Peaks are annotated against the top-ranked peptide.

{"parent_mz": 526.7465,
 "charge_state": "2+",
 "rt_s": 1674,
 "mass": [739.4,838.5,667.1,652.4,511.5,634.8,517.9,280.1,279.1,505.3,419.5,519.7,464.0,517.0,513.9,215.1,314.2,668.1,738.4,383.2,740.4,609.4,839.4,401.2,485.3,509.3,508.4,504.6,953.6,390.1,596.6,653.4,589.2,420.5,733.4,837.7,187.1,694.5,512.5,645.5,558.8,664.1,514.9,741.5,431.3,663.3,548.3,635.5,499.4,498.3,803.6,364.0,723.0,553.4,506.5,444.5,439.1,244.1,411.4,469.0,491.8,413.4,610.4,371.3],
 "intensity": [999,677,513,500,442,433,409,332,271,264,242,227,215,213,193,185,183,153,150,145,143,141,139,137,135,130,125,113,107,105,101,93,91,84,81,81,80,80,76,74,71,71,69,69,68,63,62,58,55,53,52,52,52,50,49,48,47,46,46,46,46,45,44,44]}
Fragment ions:
187.1: a2
215.1: b2
314.2: b3
383.2: b4-18
390.1: y3
401.2: b4
505.3: y4
506.5: y4 M+1
517.9: prec-18^2+
548.3: b5
652.4: y5
653.4: y5 M+1
663.3: b6
739.4: y6
740.4: y6 M+1
838.5: y7
839.4: y7 M+1
953.6: y8
Suggested sequence: VDVSFDAD[+57.0215]K
Confidence in the match: 60%
Other candidates: VDVSFDADK[+57.0215] (confidence 10%); something unlisted (confidence 30%)
The fragments leave the site open.
Measured neutral mass: 1051.478 Da

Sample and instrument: Sample source (organism): Bacillus subtilis subsp. subtilis str. 168. Digestion of the proteins employed trypsin. Fragmentation | CID. The fragment scans are low resolution (about ±0.5 m/z).